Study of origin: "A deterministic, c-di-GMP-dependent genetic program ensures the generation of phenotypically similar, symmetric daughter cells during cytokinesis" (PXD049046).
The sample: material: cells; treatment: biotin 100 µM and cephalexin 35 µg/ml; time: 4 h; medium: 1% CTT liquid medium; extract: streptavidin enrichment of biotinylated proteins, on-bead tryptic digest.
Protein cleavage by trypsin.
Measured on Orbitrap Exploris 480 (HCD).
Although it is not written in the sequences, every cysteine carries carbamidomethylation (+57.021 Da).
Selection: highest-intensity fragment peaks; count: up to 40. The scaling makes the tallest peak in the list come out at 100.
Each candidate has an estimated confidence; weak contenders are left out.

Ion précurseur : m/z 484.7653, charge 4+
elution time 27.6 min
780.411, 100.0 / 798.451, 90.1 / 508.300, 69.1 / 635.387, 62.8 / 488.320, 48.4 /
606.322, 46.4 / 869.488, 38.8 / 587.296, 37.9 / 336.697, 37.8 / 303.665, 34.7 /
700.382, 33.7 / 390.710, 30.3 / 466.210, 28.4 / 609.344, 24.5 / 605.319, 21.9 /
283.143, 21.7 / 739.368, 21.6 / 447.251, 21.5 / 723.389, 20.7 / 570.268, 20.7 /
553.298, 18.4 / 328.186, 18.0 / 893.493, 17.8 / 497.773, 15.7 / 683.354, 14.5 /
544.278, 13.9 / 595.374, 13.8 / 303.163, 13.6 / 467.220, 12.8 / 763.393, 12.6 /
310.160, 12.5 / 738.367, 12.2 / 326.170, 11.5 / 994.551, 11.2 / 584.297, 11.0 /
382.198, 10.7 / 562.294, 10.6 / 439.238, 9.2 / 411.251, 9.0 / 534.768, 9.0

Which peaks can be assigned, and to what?
y7-NH3++ 382.198 | y7++ 390.710 | y3+ 411.251 | y8++ 447.251 | y9++ 497.773 | y4+ 508.300 | y10-H2O++ 553.298 | y10++ 562.294 | b5-NH3+ 570.268 | b5+ 587.296 | y5+ 609.344 | b6-NH3+ 683.354 | b6+ 700.382 | y6+ 723.389 | y7+ 780.411 | y8+ 893.493 | y9+ 994.551

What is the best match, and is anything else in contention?
MKVNNILETIGNTPHVR
P(correct): 0.99

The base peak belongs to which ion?
The identity of the m/z 780.411 peak is y7+: the last 7 residues (GNTPHVR), charge 1+.

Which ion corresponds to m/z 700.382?
mz=700.382; ion=b6+; description=the first 6 residues (MKVNNI), charge 1+

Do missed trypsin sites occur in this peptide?
1 skipped, after K2.

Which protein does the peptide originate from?
Cysteine synthase (BHS09_07775, A0AAE6FX75), residues 1 to 17 (not unique: other genes encoding it, 1).